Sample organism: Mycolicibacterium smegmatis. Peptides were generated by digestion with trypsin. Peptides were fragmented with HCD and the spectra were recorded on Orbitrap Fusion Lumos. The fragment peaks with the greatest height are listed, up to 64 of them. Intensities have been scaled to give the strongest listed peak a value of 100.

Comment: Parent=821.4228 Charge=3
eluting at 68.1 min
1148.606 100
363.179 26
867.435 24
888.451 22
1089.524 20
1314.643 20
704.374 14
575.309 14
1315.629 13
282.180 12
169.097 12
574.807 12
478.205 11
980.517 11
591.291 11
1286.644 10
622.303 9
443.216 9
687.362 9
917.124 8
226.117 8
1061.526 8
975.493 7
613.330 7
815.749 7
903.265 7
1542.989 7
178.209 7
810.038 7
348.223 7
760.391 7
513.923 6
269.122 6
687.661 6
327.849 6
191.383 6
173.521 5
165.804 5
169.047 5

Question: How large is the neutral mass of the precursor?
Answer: (m/z − 1.00728) × 3 = 2461.247 Da.

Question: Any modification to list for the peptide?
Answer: No, none.

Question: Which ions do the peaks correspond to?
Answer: 363.18 (y3 +GMR), 478.21 (y4 +D), 591.29 (y5 +L), 704.37 (y6 +L), 867.44 (y7 +Y), 980.52 (y8 +L), 1148.61 (y10 +PA), 574.81 (y10^2), 687.36 (y13^2 +PGA), 613.33 (b5), 760.39 (b6 +F), 888.45 (b7 +Q), 975.49 (b8 +S), 1089.52 (b10 +GG), 622.30 (b12^2 +PG), 1314.64 (b13 +A), 1061.53 (a10), 1286.64 (a13), 815.75 (prec-NH3^3), 169.10 (int(AP)), 226.12 (int(PGA)), 269.12 (int(GGPG)), 282.18 (int(PAL)), 575.31 (y10^2 iso1)

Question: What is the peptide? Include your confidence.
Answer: {"DIRVEFQSGGPGAPALYLLDGMR": "high"}

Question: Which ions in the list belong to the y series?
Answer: y3, y4, y5, y6, y7, y8, y10 and y13.

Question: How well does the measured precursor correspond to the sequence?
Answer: The calculated m/z equals 821.4214; accordingly, the error equals +1.7 ppm.

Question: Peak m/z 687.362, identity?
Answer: m/z 687.362, ion y13^2, the last 13 residues (PGAPALYLLDGMR), charge 2+.

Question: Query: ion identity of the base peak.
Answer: The identity of the m/z 1148.606 peak is y10: the last 10 residues (PALYLLDGMR), charge 1+.